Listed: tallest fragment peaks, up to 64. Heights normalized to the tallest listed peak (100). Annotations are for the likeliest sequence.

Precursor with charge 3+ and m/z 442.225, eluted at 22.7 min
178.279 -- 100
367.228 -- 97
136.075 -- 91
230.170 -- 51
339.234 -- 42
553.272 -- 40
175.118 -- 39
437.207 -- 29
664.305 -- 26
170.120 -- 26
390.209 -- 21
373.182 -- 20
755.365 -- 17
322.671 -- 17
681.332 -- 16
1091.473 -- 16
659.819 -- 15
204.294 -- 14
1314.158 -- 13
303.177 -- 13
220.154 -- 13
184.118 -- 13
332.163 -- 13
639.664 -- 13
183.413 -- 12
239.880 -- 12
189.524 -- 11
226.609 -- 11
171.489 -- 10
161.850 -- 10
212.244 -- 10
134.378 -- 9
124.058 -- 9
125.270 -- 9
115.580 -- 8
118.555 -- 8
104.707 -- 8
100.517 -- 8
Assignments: 136.075 immonium Y | 175.118 y1 | 184.118 b1 2+ | 230.170 cleaved tag | 303.177 y2 | 322.671 b3 2+ | 332.163 y5-H2O 2+ | 339.234 a1 | 367.228 b1 | 373.182 y3-NH3 | 390.209 y3 | 553.272 y4 | 664.305 y5-NH3 | 681.332 y5 | 755.365 b4-NH3
Rank 1: (tmt)-HYNQYSQR
Match confidence: 99%
Close rivals: nothing close
Molecular formula: C55[13C]4H86N17[15N]O17
Calculated monoisotopic mass: 1323.6523 Da
Bonds covered: 6 of 7
Termini: one end was not made by the enzyme

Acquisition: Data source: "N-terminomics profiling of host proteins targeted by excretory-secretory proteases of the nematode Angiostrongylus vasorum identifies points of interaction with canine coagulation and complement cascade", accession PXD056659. Species in the dataset: Canis lupus familiaris and Angiostrongylus vasorum. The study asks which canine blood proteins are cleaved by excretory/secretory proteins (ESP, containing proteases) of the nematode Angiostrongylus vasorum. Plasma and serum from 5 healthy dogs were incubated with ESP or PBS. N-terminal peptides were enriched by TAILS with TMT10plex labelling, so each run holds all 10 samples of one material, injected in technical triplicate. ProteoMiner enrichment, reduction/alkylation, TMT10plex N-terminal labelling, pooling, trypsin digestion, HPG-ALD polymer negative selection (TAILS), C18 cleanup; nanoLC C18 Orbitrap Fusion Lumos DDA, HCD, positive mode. Sample details: material: serum; health: healthy; tmt channels: Angiostrongylus vasorum ESP-treated and PBS control, 5 dogs each; extract: post-polymer N-terminal peptides (TAILS). Proteins were proteolysed with trypsin. Precursors were fragmented using HCD; instrument: Orbitrap Fusion Lumos.